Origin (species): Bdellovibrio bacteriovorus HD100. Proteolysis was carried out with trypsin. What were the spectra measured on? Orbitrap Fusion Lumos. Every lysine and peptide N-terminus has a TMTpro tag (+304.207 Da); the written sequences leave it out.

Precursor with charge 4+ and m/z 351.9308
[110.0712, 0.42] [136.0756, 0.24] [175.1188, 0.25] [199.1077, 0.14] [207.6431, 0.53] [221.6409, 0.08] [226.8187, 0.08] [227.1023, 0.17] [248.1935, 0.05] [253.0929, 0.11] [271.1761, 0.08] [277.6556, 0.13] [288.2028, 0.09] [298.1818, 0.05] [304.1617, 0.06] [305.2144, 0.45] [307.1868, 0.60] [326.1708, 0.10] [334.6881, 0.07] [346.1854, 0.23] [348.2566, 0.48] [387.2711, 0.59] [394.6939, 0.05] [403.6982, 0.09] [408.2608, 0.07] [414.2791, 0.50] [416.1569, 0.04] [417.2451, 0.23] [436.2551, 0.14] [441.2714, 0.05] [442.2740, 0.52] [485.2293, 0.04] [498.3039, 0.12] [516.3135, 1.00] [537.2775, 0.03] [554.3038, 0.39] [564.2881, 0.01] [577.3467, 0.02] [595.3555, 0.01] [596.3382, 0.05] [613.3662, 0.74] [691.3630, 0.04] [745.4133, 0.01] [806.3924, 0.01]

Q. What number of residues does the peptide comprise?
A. 8 residues in total.

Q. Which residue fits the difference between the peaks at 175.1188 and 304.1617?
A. Observed 129.0429, residue mass 129.0426, matched to glutamate (E).

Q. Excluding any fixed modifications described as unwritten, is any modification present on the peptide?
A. No, none.

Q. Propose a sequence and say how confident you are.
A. MYDHHLER
How sure: 99%
Also possible: none close

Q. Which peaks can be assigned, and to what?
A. 110.0712 (immonium H); 136.0756 (immonium Y); 175.1188 (y_1); 277.6556 (y_4++); 304.1617 (y_2); 305.2144 (tag ion); 346.1854 (y_5++); 394.6939 (y_6-H2O++); 403.6982 (y_6++); 408.2608 (a_1); 416.1569 (internal YDH); 417.2451 (y_3); 436.2551 (b_1); 485.2293 (y_7++); 537.2775 (y_4-NH3); 554.3038 (y_4); 691.3630 (y_5); 806.3924 (y_6)